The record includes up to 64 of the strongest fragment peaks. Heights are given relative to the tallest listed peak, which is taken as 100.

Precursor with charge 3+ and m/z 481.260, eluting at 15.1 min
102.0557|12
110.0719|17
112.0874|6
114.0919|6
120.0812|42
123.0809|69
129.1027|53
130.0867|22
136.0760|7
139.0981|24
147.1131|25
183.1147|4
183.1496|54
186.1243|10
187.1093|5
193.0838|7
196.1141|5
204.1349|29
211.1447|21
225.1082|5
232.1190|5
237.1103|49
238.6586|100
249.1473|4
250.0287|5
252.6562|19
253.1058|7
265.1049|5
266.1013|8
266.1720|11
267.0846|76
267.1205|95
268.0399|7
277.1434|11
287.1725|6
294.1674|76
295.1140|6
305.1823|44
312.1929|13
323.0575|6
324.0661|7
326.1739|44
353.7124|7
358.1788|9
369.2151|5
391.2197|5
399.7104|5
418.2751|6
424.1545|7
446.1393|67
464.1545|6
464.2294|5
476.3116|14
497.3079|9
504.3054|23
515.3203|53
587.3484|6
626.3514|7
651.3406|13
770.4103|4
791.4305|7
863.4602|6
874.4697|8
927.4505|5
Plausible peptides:
- RHPIM(ox)FEPLTGK, 99%
Modified residues: oxidation on M5
Chemical formula: C65H104N18O17S
From protein: Plastocyanin-like domain-containing protein (NITMOv2_3660, A0A0K2GHG0)
Protein's organism: Nitrospira moscoviensis
Precursor neutral mass: 1440.758 Da
Matched peaks: y1 147.1131, y2 204.1349, y3 305.1823, y5 515.3203, y7 791.4305, b2 294.1674, b3 391.2197, b3 2+ 196.1141, b4 504.3054, b4 2+ 252.6562, b5 651.3406, b5 2+ 326.1739, b6 2+ 399.7104, b7 927.4505, b7 2+ 464.2294, y1-H2O 129.1027, y1-NH3 130.0867, y2-H2O 186.1243, y2-NH3 187.1093, y3-H2O 287.1725, y5-H2O 497.3079, y6-H2O 626.3514, y8-CH4SO 874.4697, b2-NH3 277.1434, a2 266.1720, a4 476.3116, int. PLT 312.1929, int. PIM(ox) 358.1788, int. PLTG 369.2151, int. M(ox)FE 424.1545, E immonium 102.0557, H immonium 110.0719, R-NH3 immonium 112.0874, F immonium 120.0812

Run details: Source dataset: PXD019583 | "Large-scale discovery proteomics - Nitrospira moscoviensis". Organism of origin: Nitrospira moscoviensis. The sample: strain: M-1; genome: NZ_CP011801.1; material: cells; medium: NOB mineral salts medium with nitrite; setting: membrane bioreactor, steady state; extract: membrane protein fraction (DDM solubilised). Enzymatic digestion was performed using trypsin. Note that the instrument was Q Exactive.